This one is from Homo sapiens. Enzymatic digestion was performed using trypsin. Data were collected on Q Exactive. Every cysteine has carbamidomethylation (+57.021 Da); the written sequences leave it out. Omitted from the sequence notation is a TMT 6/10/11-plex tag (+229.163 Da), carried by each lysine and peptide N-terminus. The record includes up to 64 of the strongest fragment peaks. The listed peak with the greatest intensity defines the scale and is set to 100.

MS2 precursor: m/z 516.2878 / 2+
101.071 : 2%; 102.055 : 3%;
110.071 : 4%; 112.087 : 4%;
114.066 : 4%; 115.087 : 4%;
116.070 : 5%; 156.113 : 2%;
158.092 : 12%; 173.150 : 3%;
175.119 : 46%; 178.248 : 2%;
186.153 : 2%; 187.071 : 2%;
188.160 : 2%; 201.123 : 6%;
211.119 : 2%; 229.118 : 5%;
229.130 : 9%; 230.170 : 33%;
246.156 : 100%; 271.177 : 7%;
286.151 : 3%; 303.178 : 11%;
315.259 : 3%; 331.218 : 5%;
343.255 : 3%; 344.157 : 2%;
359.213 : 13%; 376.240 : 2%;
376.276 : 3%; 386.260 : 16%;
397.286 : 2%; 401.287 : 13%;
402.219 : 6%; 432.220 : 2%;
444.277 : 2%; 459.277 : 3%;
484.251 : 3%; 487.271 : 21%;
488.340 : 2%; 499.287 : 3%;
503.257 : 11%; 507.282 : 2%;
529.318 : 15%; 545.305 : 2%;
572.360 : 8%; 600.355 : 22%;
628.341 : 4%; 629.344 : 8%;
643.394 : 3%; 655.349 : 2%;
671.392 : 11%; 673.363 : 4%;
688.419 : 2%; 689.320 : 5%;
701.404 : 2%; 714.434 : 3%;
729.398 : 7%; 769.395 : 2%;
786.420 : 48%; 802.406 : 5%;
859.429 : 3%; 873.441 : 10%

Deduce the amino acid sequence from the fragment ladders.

The precursor ion (m/z 516.2878, charge 2+) has a neutral mass of 1030.561 Da.

Reading the y ions from the C-terminus, with water plus a proton (19.018) as the start:
y1 175.119: +156.101 = R
y2 246.156: +71.037 = A
y? 432.220: +186.064 = possibly W, or A + D, or E + G
y? 545.305: +113.085 = L/I
y? 673.363: +128.058 = Q
Last y ion to MH+: 358.21 = E with the terminal +229.16

b ions read from the N-terminal end; the starting point is a proton (1.007):
b1 359.213: +358.206 = E with the terminal +229.16
b2 487.271: +128.058 = Q
b3 600.355: +113.084 = L/I
b4 671.392: +71.037 = A
b5 786.420: +115.028 = D
The whole peptide (MH+ - H2O) lies 227.14 above the last b ion, matching possibly A + R, or L/I + N, or Q + V

Assigned peptide EQLADAR, theoretical mass 1030.561 Da. Note that the steps do not separate L from I.

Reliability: almost certain, 99%
Identified fragments: {"101.071": "immonium Q", "102.055": "immonium E", "112.087": "immonium R-17", "158.092": "y1-17", "175.119": "y1", "187.071": "internal AD", "229.130": "y2-17", "230.170": "whole tag", "246.156": "y2", "331.218": "a1", "344.157": "y3-17", "359.213": "b1", "432.220": "y4", "459.277": "a2", "487.271": "b2", "507.282": "prec-18^2+", "545.305": "y5", "572.360": "a3", "600.355": "b3", "643.394": "a4", "655.349": "y6-18", "671.392": "b4", "673.363": "y6", "769.395": "b5-17", "786.420": "b5"}